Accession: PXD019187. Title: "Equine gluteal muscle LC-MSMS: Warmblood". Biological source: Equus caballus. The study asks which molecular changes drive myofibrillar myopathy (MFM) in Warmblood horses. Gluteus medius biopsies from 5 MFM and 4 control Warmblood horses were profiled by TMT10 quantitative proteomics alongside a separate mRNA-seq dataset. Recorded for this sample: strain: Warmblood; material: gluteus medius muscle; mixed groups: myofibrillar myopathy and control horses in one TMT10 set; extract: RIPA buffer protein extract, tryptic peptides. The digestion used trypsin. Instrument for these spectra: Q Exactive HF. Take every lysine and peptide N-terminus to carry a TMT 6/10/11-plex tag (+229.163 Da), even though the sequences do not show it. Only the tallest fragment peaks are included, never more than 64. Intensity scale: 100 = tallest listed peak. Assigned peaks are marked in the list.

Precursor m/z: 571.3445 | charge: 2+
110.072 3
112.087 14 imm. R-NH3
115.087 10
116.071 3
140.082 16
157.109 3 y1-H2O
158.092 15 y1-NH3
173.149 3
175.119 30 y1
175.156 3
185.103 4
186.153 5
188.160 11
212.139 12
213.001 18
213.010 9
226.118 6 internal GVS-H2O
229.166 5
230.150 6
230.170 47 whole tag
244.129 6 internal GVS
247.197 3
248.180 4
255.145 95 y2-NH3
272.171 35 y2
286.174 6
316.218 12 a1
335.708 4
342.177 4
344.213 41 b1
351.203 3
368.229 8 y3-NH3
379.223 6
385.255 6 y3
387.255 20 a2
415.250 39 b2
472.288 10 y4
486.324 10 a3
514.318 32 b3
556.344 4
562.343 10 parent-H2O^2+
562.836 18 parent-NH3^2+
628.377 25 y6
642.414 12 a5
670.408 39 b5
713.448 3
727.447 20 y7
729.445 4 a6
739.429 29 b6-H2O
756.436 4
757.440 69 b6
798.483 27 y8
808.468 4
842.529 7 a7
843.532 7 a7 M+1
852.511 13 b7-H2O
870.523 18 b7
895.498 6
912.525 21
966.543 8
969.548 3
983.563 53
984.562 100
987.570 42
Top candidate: NAVGVSLPR
Posterior probability: 0.99
Alternatives: nothing close
Modified residues: only the fixed ones
Calculated mass: 1140.6818 Da
Explained intensity: 65%
Bonds covered: 7 of 8
Taxon: Equus caballus
Measured neutral mass: 1140.674 Da
Order not shown by the fragments: G4-V5